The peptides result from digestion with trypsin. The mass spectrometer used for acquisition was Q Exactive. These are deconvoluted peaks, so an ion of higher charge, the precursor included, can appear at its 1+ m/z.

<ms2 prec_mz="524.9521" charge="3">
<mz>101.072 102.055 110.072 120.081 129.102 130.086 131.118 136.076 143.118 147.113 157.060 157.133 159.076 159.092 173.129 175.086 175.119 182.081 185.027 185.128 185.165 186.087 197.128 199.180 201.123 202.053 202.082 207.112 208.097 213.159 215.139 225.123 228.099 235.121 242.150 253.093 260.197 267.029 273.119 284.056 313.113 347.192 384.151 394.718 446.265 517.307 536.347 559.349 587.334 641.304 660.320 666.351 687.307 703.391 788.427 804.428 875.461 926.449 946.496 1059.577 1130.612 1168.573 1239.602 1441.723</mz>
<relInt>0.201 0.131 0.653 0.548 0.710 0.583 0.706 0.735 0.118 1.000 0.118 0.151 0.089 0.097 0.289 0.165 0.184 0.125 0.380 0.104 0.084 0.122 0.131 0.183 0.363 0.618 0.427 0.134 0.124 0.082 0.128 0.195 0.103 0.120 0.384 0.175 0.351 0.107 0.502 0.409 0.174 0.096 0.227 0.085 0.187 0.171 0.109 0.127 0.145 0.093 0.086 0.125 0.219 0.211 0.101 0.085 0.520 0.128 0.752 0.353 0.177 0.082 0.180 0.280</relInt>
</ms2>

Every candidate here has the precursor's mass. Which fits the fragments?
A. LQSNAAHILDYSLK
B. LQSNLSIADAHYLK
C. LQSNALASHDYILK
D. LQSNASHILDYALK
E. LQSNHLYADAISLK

It is C, LQSNALASHDYILK. Tally of matched b and y ions: 6 for A, 5 for B, 11 for C, 6 for D and 6 for E.

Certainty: almost certain
Assignments: 101.072 imm. Q | 110.072 imm. H | 129.102 y1-H2O | 130.086 y1-NH3 | 136.076 imm. Y | 147.113 y1 | 225.123 b2-NH3 | 242.150 b2 | 260.197 y2 | 273.119 SNA internal | 394.718 y6++ | 536.347 y4 | 666.351 y12++ | 788.427 y6 | 875.461 y7 | 946.496 y8 | 1059.577 y9 | 1130.612 y10